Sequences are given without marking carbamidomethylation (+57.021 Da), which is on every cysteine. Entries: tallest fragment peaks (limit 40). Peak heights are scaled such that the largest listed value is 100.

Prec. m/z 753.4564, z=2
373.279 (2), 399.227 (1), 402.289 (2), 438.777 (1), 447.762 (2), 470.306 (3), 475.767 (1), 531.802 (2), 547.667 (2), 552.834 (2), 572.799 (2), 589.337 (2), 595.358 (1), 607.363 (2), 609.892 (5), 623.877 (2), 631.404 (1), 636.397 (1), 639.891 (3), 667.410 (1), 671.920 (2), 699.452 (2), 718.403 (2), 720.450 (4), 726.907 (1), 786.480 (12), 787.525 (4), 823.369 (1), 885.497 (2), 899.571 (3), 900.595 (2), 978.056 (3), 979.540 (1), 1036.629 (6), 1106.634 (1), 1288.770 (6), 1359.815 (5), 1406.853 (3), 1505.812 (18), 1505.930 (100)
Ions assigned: 699.45 = y7+; 786.48 = y8+ +S; 899.57 = y9+ +I; 1036.63 = y10+ +H; 639.89 = y12++ +EL; 1406.85 = y13+ +K; 470.31 = b4+; 607.36 = b5+ +H; 720.45 = b6+ +I; 447.76 = b8++ +SS; 552.83 = b10++ +PI; 1288.77 = b12+ +LA; 1359.82 = b13+ +A; 1505.93 = precursor+
Best hit: VKELHISSPILAAK
Assignment confidence: almost certain, 99%
Formula: C69H120N18O19
Mass error: +0.4 ppm
Explained intensity: 70%
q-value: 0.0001
Neutral mass: 1504.898 Da
Order not shown by the fragments: E3-L4, P9-I10, L11-A12

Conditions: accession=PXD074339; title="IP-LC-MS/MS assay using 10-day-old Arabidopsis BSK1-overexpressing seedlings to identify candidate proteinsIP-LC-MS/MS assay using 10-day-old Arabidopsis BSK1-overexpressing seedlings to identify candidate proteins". Sample source (organism): Arabidopsis thaliana. Experimental condition: material: seedlings; time: 10 days; extract: anti-GFP immunoprecipitation. Protease: trypsin. Fragmentation by CID; spectra measured on timsTOF Pro.